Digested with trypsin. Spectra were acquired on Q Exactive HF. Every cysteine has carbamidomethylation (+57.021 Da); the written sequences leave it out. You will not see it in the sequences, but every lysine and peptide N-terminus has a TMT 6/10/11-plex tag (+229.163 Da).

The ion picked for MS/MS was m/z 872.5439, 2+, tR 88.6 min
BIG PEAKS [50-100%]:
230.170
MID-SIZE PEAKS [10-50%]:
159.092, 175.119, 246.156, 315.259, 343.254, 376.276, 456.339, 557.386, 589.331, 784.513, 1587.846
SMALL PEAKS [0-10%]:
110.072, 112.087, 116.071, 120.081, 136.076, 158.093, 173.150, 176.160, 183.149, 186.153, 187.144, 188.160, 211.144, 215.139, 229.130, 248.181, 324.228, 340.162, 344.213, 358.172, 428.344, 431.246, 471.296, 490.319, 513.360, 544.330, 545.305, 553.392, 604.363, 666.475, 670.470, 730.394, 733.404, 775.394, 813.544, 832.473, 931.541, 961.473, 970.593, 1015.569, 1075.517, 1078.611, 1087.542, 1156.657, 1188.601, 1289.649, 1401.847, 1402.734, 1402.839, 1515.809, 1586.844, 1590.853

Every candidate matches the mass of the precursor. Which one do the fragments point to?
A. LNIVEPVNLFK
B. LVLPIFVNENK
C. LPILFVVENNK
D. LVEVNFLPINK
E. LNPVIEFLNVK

LPILFVVENNK, option C. The counts of b and y ions that match are 3 for A, 6 for B, 11 for C, 6 for D and 3 for E.

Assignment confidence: highly likely
Fragment annotation:
120.081 immonium F
230.170 cleaved tag
315.259 a1
324.228 internal-PIL
343.254 b1
376.276 y1
471.296 internal-PILF
490.319 y2
553.392 b3
604.363 y3
666.475 b4
733.404 y4
813.544 b5
832.473 y5
931.541 y6
1078.611 y7
Probably mixed in: LLTLNWADTLEAR, charge 2, m/z 873.00; its peaks: y1 175.119, y2 246.156, b2 456.339, b3 557.386, y5 589.331, b4 670.470, y7 775.394, b5 784.513, y8 961.473, b6 970.593, y9 1075.517, b8 1156.657, y10 1188.601, y11 1289.649, y12 1402.734